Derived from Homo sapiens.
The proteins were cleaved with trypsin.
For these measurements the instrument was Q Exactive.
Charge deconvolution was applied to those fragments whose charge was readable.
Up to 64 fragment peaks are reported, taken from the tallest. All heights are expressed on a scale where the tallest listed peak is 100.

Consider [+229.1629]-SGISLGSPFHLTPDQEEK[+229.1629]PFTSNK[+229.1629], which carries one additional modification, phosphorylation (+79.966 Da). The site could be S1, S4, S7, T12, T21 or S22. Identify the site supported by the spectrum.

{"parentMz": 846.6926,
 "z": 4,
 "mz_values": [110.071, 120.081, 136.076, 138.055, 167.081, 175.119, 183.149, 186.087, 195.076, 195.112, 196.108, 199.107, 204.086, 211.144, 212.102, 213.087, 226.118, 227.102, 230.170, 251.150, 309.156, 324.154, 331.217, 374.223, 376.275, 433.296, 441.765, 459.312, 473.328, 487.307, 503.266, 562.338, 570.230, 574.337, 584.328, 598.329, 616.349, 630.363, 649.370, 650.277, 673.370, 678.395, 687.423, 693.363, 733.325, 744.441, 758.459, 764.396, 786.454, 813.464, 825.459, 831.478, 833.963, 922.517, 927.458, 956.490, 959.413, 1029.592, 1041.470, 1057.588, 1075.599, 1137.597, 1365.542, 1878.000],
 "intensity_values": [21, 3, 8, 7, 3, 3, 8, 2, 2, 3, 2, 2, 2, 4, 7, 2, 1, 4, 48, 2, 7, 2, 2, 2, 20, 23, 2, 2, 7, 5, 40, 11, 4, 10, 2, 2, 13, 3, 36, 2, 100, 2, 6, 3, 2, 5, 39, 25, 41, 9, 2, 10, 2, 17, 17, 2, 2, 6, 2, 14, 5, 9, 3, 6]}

The peptide is [+229.1629]-SGISLGSPFHLT[+79.9663]PDQEEK[+229.1629]PFTSNK[+229.1629], with the modification on T12. When tested against b7 at 831.478 and b9 at 1075.599, the placement at T12 holds and the placement at S7 does not. T12 fits b4 at 574.337, b5 at 687.423 and b7 at 831.478; the alternative, S4, fails to. The signal assigned to y4 at 678.395, y6 at 922.517 and y12 at 1878.000 is compatible with T12 and not with T21.

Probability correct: 95%
Fragment assignments: immonium H = 110.071, immonium F = 120.081, intact tag = 230.170, b2 = 374.223, y1 = 376.275, a3 = 459.312, b3 = 487.307, b4 = 574.337, int(EEK[+229.1629]) = 616.349, y4 = 678.395, b5 = 687.423, b6 = 744.441, b7-H2O = 813.464, y5 = 825.459, b7 = 831.478, y6 = 922.517, int(PDQEEK[+229.1629]) = 956.490, b9-H2O = 1057.588, b9 = 1075.599, y12 = 1878.000